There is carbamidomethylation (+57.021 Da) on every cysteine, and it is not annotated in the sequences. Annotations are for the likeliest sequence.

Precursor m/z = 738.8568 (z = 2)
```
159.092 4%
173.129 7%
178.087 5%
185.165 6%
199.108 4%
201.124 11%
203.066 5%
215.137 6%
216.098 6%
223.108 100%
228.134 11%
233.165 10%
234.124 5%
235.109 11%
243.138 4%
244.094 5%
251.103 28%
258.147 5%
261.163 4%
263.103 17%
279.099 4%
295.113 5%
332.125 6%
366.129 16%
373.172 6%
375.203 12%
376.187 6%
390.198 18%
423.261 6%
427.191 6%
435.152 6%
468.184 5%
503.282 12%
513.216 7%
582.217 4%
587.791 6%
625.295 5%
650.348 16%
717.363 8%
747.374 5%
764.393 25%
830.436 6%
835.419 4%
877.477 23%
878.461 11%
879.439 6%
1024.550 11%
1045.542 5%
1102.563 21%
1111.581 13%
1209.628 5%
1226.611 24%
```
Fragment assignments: int(DS) (203.066); int(NE-CO) (216.098); a2 (223.108); int(LN) (228.134); int(SF) (235.109); int(NE) (244.094); b2 (251.103); y2-H2O (258.147); int(YD) (279.099); b3 (366.129); y3-NH3 (373.172); int(FLN) (375.203); y3 (390.198); b4-H2O (435.152); y4 (503.282); b5-H2O (582.217); y5 (650.348); y6-NH3 (747.374); y6 (764.393); y7 (877.477); y8 (1024.550); y9 (1111.581); y10 (1226.611)
Best match: SYDSFLNFLNEK [0.99]
PTMs: none
Molecular formula: C68H97N15O22
Monoisotopic mass: 1475.6933 Da
Explained intensity: 64%
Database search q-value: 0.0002
Residues whose order the peaks leave open: S1-Y2, N10-K12

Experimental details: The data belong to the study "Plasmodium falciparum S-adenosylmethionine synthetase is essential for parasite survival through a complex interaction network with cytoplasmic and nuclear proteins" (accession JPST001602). Recorded for this sample: organism: Plasmodium falciparum; strain: NF54; extract: streptavidin pull-down of biotinylated proteins; method: nanoLC-MS/MS Orbitrap Exploris 480 DDA positive mode. Digestion enzyme: trypsin. Fragmentation was carried out by HCD.